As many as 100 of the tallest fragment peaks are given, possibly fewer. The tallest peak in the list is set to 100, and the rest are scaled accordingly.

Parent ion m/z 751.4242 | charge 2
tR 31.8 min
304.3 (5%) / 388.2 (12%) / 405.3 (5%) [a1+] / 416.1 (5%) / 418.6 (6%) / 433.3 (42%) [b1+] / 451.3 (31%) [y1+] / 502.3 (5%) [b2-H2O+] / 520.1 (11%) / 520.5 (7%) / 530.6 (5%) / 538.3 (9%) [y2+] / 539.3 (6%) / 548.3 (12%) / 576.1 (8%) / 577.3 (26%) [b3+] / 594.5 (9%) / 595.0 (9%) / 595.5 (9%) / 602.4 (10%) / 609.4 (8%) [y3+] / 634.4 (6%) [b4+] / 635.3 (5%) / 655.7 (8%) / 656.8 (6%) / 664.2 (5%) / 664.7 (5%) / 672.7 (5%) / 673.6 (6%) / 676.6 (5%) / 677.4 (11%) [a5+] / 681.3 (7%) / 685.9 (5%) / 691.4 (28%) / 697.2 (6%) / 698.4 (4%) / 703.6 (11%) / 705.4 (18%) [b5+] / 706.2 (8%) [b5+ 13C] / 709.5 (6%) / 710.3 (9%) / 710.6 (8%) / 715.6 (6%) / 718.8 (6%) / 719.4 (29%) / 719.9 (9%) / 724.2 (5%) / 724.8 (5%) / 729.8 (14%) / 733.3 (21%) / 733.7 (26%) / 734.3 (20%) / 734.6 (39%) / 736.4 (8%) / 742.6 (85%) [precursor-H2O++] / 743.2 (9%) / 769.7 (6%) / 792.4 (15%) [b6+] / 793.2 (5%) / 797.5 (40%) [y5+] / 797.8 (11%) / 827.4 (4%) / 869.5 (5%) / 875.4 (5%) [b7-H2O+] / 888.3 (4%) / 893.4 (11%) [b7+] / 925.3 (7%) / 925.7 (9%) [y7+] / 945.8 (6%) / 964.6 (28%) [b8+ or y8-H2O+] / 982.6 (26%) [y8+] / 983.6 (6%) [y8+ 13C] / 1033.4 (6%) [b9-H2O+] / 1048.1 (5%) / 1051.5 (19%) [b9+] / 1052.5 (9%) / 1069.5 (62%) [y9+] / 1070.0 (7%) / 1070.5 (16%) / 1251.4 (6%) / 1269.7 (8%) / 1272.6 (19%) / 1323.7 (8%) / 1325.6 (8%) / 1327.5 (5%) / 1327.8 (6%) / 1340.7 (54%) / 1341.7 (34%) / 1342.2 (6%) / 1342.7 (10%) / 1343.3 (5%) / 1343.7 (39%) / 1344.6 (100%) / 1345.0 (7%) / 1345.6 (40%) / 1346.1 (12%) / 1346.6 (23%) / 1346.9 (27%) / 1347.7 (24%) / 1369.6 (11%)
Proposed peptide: (tmtpro)-QSGGASTASK(tmtpro), near certain
Modifications: a TMTpro tag on the N-terminus and a TMTpro tag on K10
Elemental formula: C50[13C]14H110N14[15N]4O22
Calculated monoisotopic mass: 1500.8393 Da
Precursor mass error: -3.6 ppm
Explained intensity: 33%
Backbone bonds with an ion: 9 of 9
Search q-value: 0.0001
Measured neutral mass: 1500.834 Da
Stretches of unproven order: none

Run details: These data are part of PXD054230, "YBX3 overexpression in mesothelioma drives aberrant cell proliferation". Taxonomy: Homo sapiens. Experimental condition: material: cultured cells; mixed conditions: mesothelioma patient-derived cell lines 7T, 8T, 13T and healthy primary control cells. Proteolysis was carried out with trypsin. Fragmentation by CID; spectra measured on Orbitrap Fusion Lumos. Fragment masses are of low resolution, good to about 0.5 m/z.